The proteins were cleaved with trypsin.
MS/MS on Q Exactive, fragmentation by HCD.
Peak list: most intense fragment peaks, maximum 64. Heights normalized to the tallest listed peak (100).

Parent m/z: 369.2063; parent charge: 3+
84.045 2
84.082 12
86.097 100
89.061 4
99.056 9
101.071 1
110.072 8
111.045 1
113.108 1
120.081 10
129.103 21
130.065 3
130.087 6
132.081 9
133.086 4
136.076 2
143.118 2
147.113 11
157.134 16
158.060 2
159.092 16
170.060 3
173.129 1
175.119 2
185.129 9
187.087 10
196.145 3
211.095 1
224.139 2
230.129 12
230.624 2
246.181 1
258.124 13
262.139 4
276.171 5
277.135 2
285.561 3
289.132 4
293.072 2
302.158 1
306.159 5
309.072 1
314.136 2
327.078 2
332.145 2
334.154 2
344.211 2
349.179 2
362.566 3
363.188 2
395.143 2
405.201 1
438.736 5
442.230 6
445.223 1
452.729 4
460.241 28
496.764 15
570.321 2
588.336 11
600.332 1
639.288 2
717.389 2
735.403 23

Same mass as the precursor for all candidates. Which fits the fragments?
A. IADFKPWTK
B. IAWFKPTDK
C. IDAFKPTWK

Selected: B, IAWFKPTDK. How many b and y ions does each candidate match? 3 for A, 9 for B and 2 for C.

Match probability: 0.99
Annotated peaks:
84.082	immonium K-17
86.097	immonium L/I
120.081	immonium F
129.103	y1-18
130.087	y1-17
147.113	y1
157.134	a2
159.092	immonium W
185.129	b2
230.129	internal-AW-28
230.624	y4(2+)
258.124	internal-AW
262.139	y2
276.171	internal-FK
306.159	internal-WF-28
314.136	internal-PTD
334.154	internal-WF
363.188	y3
442.230	y4-18
452.729	y7-17(2+)
460.241	y4
496.764	y8(2+)
570.321	y5-18
588.336	y5
717.389	y6-18
735.403	y6